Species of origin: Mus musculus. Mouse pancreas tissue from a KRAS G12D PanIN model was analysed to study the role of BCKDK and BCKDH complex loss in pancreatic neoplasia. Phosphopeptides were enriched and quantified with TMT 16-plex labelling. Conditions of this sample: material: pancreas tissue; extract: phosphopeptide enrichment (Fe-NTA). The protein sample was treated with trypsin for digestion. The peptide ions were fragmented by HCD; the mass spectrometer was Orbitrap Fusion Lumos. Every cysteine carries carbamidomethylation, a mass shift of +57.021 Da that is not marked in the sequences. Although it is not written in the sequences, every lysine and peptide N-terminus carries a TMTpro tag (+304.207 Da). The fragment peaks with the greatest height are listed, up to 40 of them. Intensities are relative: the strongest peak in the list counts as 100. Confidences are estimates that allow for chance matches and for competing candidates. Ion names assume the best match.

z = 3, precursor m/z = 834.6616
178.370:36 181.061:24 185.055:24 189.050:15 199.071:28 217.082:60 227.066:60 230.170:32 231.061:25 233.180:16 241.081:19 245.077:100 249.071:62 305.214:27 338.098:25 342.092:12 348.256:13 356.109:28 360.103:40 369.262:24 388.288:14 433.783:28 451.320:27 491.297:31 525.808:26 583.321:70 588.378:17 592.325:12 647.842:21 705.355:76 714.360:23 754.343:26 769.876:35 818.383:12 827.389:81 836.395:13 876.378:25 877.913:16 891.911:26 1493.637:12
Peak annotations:
245.077,int ED
827.389,b9-98^2+
705.355,b7-98^2+
583.321,b5-98^2+
249.071,y2
227.066,int ED-18
217.082,int ED-28
360.103,y3-18
769.876,b8-98^2+
491.297,b3^2+
433.783,b2^2+
305.214,tag ion
891.911,b10-98^2+
525.808,b4-98^2+
754.343,b7^2+
876.378,b9^2+
231.061,y2-18
369.262,b1^2+
647.842,b6-98^2+
Best match: KEDS[Phospho]DEDEDEEDEDD
P(correct): 0.99
Modified residues: phosphorylation on S4
Chemical formula: C83[13C]14H147N18[15N]4O52P
Intensity explained: 67%
Protein: Nucleolin (Ncl, P09405)
Position in protein: 142-156
Observed mass: 2500.963 Da